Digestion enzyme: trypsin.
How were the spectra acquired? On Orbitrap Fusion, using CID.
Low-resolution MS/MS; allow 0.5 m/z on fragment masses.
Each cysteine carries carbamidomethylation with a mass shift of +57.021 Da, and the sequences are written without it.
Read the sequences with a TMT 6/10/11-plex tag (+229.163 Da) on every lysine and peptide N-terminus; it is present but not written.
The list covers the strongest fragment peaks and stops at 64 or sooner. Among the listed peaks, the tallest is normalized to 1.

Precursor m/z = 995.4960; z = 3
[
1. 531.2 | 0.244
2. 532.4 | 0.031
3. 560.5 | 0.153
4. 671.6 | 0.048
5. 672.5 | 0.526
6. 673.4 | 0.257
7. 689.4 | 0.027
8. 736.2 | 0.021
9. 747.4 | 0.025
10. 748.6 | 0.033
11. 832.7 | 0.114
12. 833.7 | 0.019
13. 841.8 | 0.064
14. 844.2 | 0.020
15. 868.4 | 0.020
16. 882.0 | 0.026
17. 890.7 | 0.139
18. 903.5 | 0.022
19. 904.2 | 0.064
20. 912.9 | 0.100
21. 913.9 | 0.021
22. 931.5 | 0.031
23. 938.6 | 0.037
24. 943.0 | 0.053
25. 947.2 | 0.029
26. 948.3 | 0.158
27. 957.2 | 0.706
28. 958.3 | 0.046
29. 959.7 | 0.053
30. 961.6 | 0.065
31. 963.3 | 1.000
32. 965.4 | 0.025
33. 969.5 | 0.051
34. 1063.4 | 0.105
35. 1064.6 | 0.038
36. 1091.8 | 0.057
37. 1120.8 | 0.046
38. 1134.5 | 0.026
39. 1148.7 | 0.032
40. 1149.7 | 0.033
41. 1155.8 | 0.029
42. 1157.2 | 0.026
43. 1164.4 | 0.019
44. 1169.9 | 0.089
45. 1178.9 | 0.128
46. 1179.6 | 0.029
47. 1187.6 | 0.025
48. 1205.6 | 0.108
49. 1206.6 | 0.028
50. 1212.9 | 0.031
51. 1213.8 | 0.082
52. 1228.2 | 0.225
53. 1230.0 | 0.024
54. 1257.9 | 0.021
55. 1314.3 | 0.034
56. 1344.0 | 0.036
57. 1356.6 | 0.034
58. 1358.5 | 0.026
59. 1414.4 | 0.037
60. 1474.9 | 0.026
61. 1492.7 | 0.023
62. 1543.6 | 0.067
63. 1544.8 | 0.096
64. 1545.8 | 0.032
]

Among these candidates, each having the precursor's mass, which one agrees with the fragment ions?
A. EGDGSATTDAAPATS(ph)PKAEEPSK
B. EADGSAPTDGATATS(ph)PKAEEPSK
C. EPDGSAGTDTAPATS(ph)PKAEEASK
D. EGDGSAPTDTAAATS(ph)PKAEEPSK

EGDGSATTDAAPATS(ph)PKAEEPSK, candidate A.

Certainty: strong, 95%
Interpreted peaks:
531.2	b3+
532.4	b3+ M+1
560.5	y3+
672.5	y8++
689.4	y4+
890.7	y12++
912.9	y14-H3PO4++
948.3	b8+
961.6	y14++
963.3	precursor-H3PO4+++
1063.4	b9+
1064.6	b9+ M+1
1134.5	b10+
1148.7	b19++
1155.8	y18++
1164.4	b20-H3PO4++
1178.9	y20-H3PO4++
1205.6	b11+
1206.6	b11+ M+1
1492.7	y9-H2O+
1543.6	b15-H3PO4+